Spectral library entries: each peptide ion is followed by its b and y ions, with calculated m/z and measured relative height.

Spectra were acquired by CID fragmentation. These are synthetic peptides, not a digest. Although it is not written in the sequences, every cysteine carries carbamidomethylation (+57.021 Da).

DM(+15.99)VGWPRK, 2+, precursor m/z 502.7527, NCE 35
m/z: 147.113 Int.: 2 y1
m/z: 263.070 Int.: 33 b2
m/z: 293.677 Int.: 1 y4 2+
m/z: 303.214 Int.: 3 y2
m/z: 322.187 Int.: 2 y5 2+
m/z: 362.138 Int.: 14 b3
m/z: 371.722 Int.: 16 y6 2+
m/z: 400.267 Int.: 58 y3
m/z: 419.159 Int.: 10 b4
m/z: 429.700 Int.: 4 b7 2+
m/z: 445.239 Int.: 100 y7 2+
m/z: 586.346 Int.: 18 y4
m/z: 605.239 Int.: 13 b5
m/z: 643.367 Int.: 77 y5
m/z: 702.292 Int.: 1 b6
m/z: 742.436 Int.: 44 y6
m/z: 858.393 Int.: 11 b7

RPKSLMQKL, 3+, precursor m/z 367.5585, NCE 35
m/z: 132.102 Int.: 21 y1
m/z: 235.148 Int.: 7 b4 2+
m/z: 254.161 Int.: 65 b2
m/z: 260.152 Int.: 30 y4 2+
m/z: 260.197 Int.: 30 y2
m/z: 291.690 Int.: 18 b5 2+
m/z: 316.694 Int.: 9 y5 2+
m/z: 357.210 Int.: 10 b6 2+
m/z: 360.210 Int.: 7 y6 2+
m/z: 382.256 Int.: 100 b3
m/z: 388.255 Int.: 21 y3
m/z: 421.239 Int.: 10 b7 2+
m/z: 424.257 Int.: 19 y7 2+
m/z: 469.288 Int.: 14 b4
m/z: 472.784 Int.: 13 y8 2+
m/z: 485.287 Int.: 98 b8 2+
m/z: 519.296 Int.: 73 y4
m/z: 582.372 Int.: 5 b5
m/z: 632.380 Int.: 10 y5
m/z: 713.413 Int.: 6 b6
m/z: 719.412 Int.: 6 y6
m/z: 841.471 Int.: 10 b7
m/z: 847.507 Int.: 1 y7

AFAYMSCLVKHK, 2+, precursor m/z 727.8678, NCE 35
m/z: 219.113 Int.: 11 b2
m/z: 284.172 Int.: 27 y2
m/z: 290.150 Int.: 21 b3
m/z: 392.729 Int.: 5 y6 2+
m/z: 412.267 Int.: 48 y3
m/z: 436.245 Int.: 3 y7 2+
m/z: 453.213 Int.: 20 b4
m/z: 511.335 Int.: 39 y4
m/z: 583.296 Int.: 57 y9 2+
m/z: 584.254 Int.: 19 b5
m/z: 586.286 Int.: 16 b10 2+
m/z: 618.815 Int.: 100 y10 2+
m/z: 624.419 Int.: 27 y5
m/z: 654.815 Int.: 41 b11 2+
m/z: 671.286 Int.: 15 b6
m/z: 692.349 Int.: 65 y11 2+
m/z: 784.450 Int.: 27 y6
m/z: 831.316 Int.: 6 b7
m/z: 871.482 Int.: 77 y7
m/z: 944.400 Int.: 26 b8
m/z: 1002.522 Int.: 87 y8
m/z: 1043.469 Int.: 40 b9
m/z: 1165.586 Int.: 19 y9
m/z: 1171.564 Int.: 7 b10
m/z: 1236.623 Int.: 8 y10
m/z: 1308.623 Int.: 12 b11

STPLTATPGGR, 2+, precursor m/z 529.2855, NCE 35
m/z: 175.119 Int.: 1 y1
m/z: 189.087 Int.: 1 b2
m/z: 232.140 Int.: 1 y2
m/z: 244.135 Int.: 1 y5 2+
m/z: 286.140 Int.: 1 b3
m/z: 289.162 Int.: 1 y3
m/z: 330.177 Int.: 1 y7 2+
m/z: 386.215 Int.: 8 y4
m/z: 399.224 Int.: 2 b4
m/z: 435.246 Int.: 100 y9 2+
m/z: 485.769 Int.: 1 y10 2+
m/z: 487.262 Int.: 8 y5
m/z: 500.271 Int.: 3 b5
m/z: 558.299 Int.: 7 y6
m/z: 571.309 Int.: 3 b6
m/z: 659.347 Int.: 7 y7
m/z: 672.356 Int.: 3 b7
m/z: 769.409 Int.: 1 b8
m/z: 772.431 Int.: 1 y8
m/z: 826.430 Int.: 1 b9
m/z: 869.484 Int.: 4 y9
m/z: 883.452 Int.: 1 b10

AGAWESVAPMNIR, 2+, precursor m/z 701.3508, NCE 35
m/z: 200.103 Int.: 1 b3
m/z: 288.203 Int.: 3 y2
m/z: 351.192 Int.: 1 y6 2+
m/z: 386.182 Int.: 6 b4
m/z: 400.726 Int.: 1 y7 2+
m/z: 402.246 Int.: 3 y3
m/z: 444.242 Int.: 4 y8 2+
m/z: 515.225 Int.: 13 b5
m/z: 533.286 Int.: 4 y4
m/z: 601.803 Int.: 17 y10 2+
m/z: 602.257 Int.: 17 b6
m/z: 630.339 Int.: 100 y5
m/z: 637.322 Int.: 3 y11 2+
m/z: 772.362 Int.: 39 b8
m/z: 800.445 Int.: 15 y7
m/z: 869.415 Int.: 1 b9
m/z: 887.477 Int.: 34 y8
m/z: 1000.456 Int.: 3 b10
m/z: 1016.519 Int.: 16 y9
m/z: 1114.499 Int.: 2 b11
m/z: 1202.599 Int.: 2 y10
m/z: 1227.583 Int.: 2 b12
m/z: 1273.636 Int.: 1 y11

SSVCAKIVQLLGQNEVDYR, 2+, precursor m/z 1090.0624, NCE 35
m/z: 338.182 Int.: 35 y2
m/z: 434.170 Int.: 2 b4
m/z: 453.209 Int.: 7 y3
m/z: 487.260 Int.: 6 b9 2+
m/z: 505.208 Int.: 4 b5
m/z: 547.267 Int.: 1 y9 2+
m/z: 552.278 Int.: 5 y4
m/z: 600.344 Int.: 1 b11 2+
m/z: 603.809 Int.: 1 y10 2+
m/z: 628.855 Int.: 1 b12 2+
m/z: 633.302 Int.: 8 b6
m/z: 681.320 Int.: 5 y5
m/z: 717.373 Int.: 1 y12 2+
m/z: 746.387 Int.: 34 b7
m/z: 749.906 Int.: 1 b14 2+
m/z: 795.363 Int.: 18 y6
m/z: 814.427 Int.: 2 b15 2+
m/z: 837.962 Int.: 7 y14 2+
m/z: 845.455 Int.: 25 b8
m/z: 873.481 Int.: 4 y15 2+
m/z: 921.475 Int.: 1 b17 2+
m/z: 923.422 Int.: 11 y7
m/z: 953.496 Int.: 10 y16 2+
m/z: 973.514 Int.: 12 b9
m/z: 980.443 Int.: 100 y8
m/z: 1003.007 Int.: 6 b18 2+
m/z: 1003.030 Int.: 6 y17 2+
m/z: 1046.546 Int.: 3 y18 2+
m/z: 1086.598 Int.: 1 b10
m/z: 1093.527 Int.: 3 y9
m/z: 1199.682 Int.: 35 b11
m/z: 1206.611 Int.: 41 y10
m/z: 1256.703 Int.: 7 b12
m/z: 1334.670 Int.: 53 y11
m/z: 1384.762 Int.: 9 b13
m/z: 1433.738 Int.: 76 y12
m/z: 1498.805 Int.: 5 b14
m/z: 1546.822 Int.: 40 y13
m/z: 1627.847 Int.: 6 b15
m/z: 1674.917 Int.: 8 y14
m/z: 1726.916 Int.: 8 b16
m/z: 1745.954 Int.: 3 y15
m/z: 1841.943 Int.: 46 b17
m/z: 1905.985 Int.: 1 y16

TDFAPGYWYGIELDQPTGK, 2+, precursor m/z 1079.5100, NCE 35
m/z: 305.182 Int.: 1 y3
m/z: 364.150 Int.: 2 b3
m/z: 402.235 Int.: 6 y4
m/z: 435.187 Int.: 3 b4
m/z: 529.280 Int.: 1 y10 2+
m/z: 530.293 Int.: 3 y5
m/z: 532.240 Int.: 1 b5
m/z: 589.262 Int.: 1 b6
m/z: 645.320 Int.: 3 y6
m/z: 752.325 Int.: 5 b7
m/z: 758.404 Int.: 5 y7
m/z: 785.383 Int.: 1 y13 2+
m/z: 813.894 Int.: 1 y14 2+
m/z: 862.420 Int.: 100 y15 2+
m/z: 887.447 Int.: 13 y8
m/z: 897.938 Int.: 14 y16 2+
m/z: 938.404 Int.: 6 b8
m/z: 971.473 Int.: 5 y17 2+
m/z: 1000.531 Int.: 3 y9
m/z: 1057.552 Int.: 16 y10
m/z: 1101.468 Int.: 5 b9
m/z: 1158.489 Int.: 1 b10
m/z: 1220.616 Int.: 19 y11
m/z: 1271.573 Int.: 6 b11
m/z: 1400.616 Int.: 2 b12
m/z: 1406.695 Int.: 17 y12
m/z: 1513.700 Int.: 1 b13
m/z: 1569.758 Int.: 2 y13
m/z: 1626.780 Int.: 2 y14
m/z: 1628.727 Int.: 3 b14
m/z: 1723.833 Int.: 15 y15
m/z: 1756.785 Int.: 4 b15
m/z: 1794.870 Int.: 1 y16
m/z: 1853.838 Int.: 1 b16
m/z: 1954.886 Int.: 1 b17

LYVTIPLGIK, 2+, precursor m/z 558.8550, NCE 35
m/z: 260.197 Int.: 1 y2
m/z: 277.155 Int.: 45 b2
m/z: 317.218 Int.: 2 y3
m/z: 371.247 Int.: 1 y7 2+
m/z: 376.223 Int.: 18 b3
m/z: 420.781 Int.: 6 y8 2+
m/z: 430.302 Int.: 1 y4
m/z: 477.271 Int.: 8 b4
m/z: 502.313 Int.: 4 y9 2+
m/z: 527.355 Int.: 33 y5
m/z: 590.355 Int.: 11 b5
m/z: 640.439 Int.: 14 y6
m/z: 687.408 Int.: 1 b6
m/z: 741.487 Int.: 64 y7
m/z: 800.492 Int.: 1 b7
m/z: 840.555 Int.: 100 y8
m/z: 857.513 Int.: 1 b8
m/z: 970.597 Int.: 3 b9
m/z: 1003.619 Int.: 2 y9

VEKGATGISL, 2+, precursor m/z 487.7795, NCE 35
m/z: 219.134 Int.: 68 y2
m/z: 229.118 Int.: 19 b2
m/z: 243.140 Int.: 3 b5 2+
m/z: 322.174 Int.: 1 b7 2+
m/z: 332.218 Int.: 2 y3
m/z: 357.213 Int.: 10 b3
m/z: 378.716 Int.: 7 b8 2+
m/z: 389.239 Int.: 7 y4
m/z: 414.235 Int.: 8 b4
m/z: 422.232 Int.: 43 b9 2+
m/z: 438.245 Int.: 2 y9 2+
m/z: 561.324 Int.: 3 y6
m/z: 586.320 Int.: 16 b6
m/z: 618.346 Int.: 7 y7
m/z: 643.341 Int.: 5 b7
m/z: 746.441 Int.: 42 y8
m/z: 756.425 Int.: 100 b8
m/z: 843.457 Int.: 18 b9
m/z: 875.483 Int.: 5 y9

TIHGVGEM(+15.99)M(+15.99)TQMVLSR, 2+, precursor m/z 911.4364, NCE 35
m/z: 352.198 Int.: 11 b3
m/z: 375.235 Int.: 8 y3
m/z: 409.219 Int.: 10 b4
m/z: 474.303 Int.: 4 y4
m/z: 508.288 Int.: 14 b5
m/z: 545.239 Int.: 3 b10 2+
m/z: 605.344 Int.: 14 y5
m/z: 609.268 Int.: 1 b11 2+
m/z: 694.352 Int.: 14 b7
m/z: 735.841 Int.: 7 y13 2+
m/z: 780.865 Int.: 2 b14 2+
m/z: 804.371 Int.: 100 y14 2+
m/z: 824.381 Int.: 9 b15 2+
m/z: 834.450 Int.: 10 y7
m/z: 841.387 Int.: 11 b8
m/z: 860.913 Int.: 8 y15 2+
m/z: 981.486 Int.: 2 y8
m/z: 988.423 Int.: 1 b9
m/z: 1089.470 Int.: 4 b10
m/z: 1128.521 Int.: 11 y9
m/z: 1217.529 Int.: 3 b11
m/z: 1314.585 Int.: 26 y11
m/z: 1348.569 Int.: 3 b12
m/z: 1413.653 Int.: 6 y12
m/z: 1470.675 Int.: 38 y13
m/z: 1560.722 Int.: 6 b14
m/z: 1607.734 Int.: 2 y14
m/z: 1647.754 Int.: 2 b15